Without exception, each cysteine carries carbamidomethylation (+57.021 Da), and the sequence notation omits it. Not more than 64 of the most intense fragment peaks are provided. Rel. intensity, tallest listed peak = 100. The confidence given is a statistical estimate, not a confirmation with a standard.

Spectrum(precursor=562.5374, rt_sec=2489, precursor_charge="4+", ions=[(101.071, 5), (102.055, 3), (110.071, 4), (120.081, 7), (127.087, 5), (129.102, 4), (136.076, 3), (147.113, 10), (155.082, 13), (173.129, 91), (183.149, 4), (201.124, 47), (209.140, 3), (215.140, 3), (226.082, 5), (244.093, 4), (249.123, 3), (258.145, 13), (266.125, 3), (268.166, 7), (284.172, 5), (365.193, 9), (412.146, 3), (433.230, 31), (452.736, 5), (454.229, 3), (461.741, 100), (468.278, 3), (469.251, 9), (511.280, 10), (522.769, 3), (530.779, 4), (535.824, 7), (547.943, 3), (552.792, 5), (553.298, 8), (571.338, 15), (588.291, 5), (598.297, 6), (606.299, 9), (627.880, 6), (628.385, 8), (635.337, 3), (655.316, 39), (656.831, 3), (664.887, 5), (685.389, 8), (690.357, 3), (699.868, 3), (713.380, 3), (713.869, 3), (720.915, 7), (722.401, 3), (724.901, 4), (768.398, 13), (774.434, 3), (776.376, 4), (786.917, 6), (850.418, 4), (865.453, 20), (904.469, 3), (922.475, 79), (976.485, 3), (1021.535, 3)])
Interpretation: QHVPGSPFQFTVGPLGEGGAHK
Chance of being right: 0.99
Mods: none
Formula: C102H151N29O29
Mass error: -1.2 ppm
Matched intensity: 82%
Backbone bonds with an ion: 14 of 21
Stretches of unproven order: Q1-H2, P4-S6, P7-F8, F10-T11, G18-A20
What each peak is: y10^2+ (461.74), internal-TV-28 (173.13), y10 (922.48), internal-TV (201.12), y7 (655.32), y9^2+ (433.23), y9 (865.45), internal-PG (155.08), y8 (768.40), internal-TVG (258.15), y11^2+ (511.28), y1 (147.11), y5 (469.25), b6 (606.30), b3 (365.19), internal-GPL (268.17), imm. F (120.08), y6 (598.30), internal-PG-28 (127.09), y12-18^2+ (552.79), y10-18^2+ (452.74), y2 (284.17), b6-18 (588.29), internal-GEG-18 (226.08), a1 (101.07), y1-18 (129.10), internal-GEG (244.09), imm. H (110.07), b8 (850.42), b2 (266.13), y14-18^2+ (690.36), internal-PLGEG (454.23), y11 (1021.54), y10-18 (904.47), y13^2+ (635.34), internal-FT (249.12), imm. E (102.06)

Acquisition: Sample source (organism): Homo sapiens. Method used for fragmentation: HCD.